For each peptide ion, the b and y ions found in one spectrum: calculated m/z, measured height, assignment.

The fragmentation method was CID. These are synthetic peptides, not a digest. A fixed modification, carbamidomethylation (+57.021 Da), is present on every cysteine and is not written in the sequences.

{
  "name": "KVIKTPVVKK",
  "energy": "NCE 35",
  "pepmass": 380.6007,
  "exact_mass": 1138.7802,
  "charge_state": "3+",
  "peak_list": [[497.345,100,"b9(2+)"],[469.350,97,"b4"],[506.350,87,"y9(2+)"],[285.702,71,"y5(2+)"],[570.397,49,"y5"],[336.226,25,"y6(2+)"],[456.816,23,"y8(2+)"],[228.171,12,"b2"],[147.113,11,"y1"],[341.255,11,"b3"],[473.345,9,"y4"],[400.274,8,"y7(2+)"],[865.587,6,"b8"],[374.276,6,"y3"],[671.445,5,"y6"],[433.297,3,"b8(2+)"],[275.208,2,"y2"],[766.519,2,"b7"],[799.540,2,"y7"],[334.229,2,"b6(2+)"],[235.178,1,"b4(2+)"],[171.131,1,"b3(2+)"],[383.763,1,"b7(2+)"],[237.176,1,"y4(2+)"],[187.642,1,"y3(2+)"],[912.624,1,"y8"],[138.108,1,"y2(2+)"],[667.450,1,"b6"]]
}

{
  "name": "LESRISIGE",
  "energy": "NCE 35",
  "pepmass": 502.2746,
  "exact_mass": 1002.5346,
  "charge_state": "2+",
  "peak_list": [[799.467,100,"b7"],[761.415,84,"y7"],[205.082,36,"y2"],[686.383,30,"b6"],[856.489,30,"b8"],[243.134,24,"b2"],[599.351,18,"b5"],[318.166,15,"y3"],[405.198,9,"y4"],[486.267,8,"b4"],[428.748,7,"b8(2+)"],[890.458,6,"y8"],[445.733,5,"y8(2+)"],[148.060,5,"y1"],[400.237,4,"b7(2+)"],[518.282,4,"y5"],[674.383,4,"y6"],[330.166,2,"b3"],[343.695,1,"b6(2+)"],[300.179,1,"b5(2+)"],[381.211,1,"y7(2+)"]]
}

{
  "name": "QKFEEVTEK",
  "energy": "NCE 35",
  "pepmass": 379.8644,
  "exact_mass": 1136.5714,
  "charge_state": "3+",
  "peak_list": [[476.271,100,"y4"],[147.113,88,"y1"],[238.639,43,"y4(2+)"],[496.240,43,"b8(2+)"],[505.264,41,"y8(2+)"],[129.084,37,"b2(2+)"],[331.661,29,"b5(2+)"],[605.314,26,"y5"],[276.155,23,"y2"],[441.216,23,"y7(2+)"],[189.105,17,"y3(2+)"],[662.314,14,"b5"],[303.161,11,"y5(2+)"],[267.140,9,"b4(2+)"],[533.272,8,"b4"],[377.203,8,"y3"],[431.719,7,"b7(2+)"],[881.425,6,"y7"],[257.161,5,"b2"],[734.357,4,"y6"],[404.229,3,"b3"],[761.383,2,"b6"],[862.430,1,"b7"]]
}

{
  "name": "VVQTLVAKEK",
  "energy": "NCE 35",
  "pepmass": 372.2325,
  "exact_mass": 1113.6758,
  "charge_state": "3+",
  "peak_list": [[458.777,100,"y8(2+)"],[508.311,31,"y9(2+)"],[199.144,18,"b2"],[394.747,9,"y7(2+)"],[475.287,2,"y4"],[574.356,2,"y5"],[327.203,2,"b3"],[287.682,1,"y5(2+)"],[428.250,1,"b4"],[687.440,1,"y6"],[541.334,1,"b5"],[147.113,1,"y1"],[484.792,1,"b9(2+)"],[344.224,1,"y6(2+)"],[788.488,1,"y7"],[276.155,1,"y2"],[404.250,1,"y3"],[238.147,1,"y4(2+)"],[640.403,1,"b6"],[420.271,1,"b8(2+)"],[839.535,1,"b8"],[711.440,1,"b7"]]
}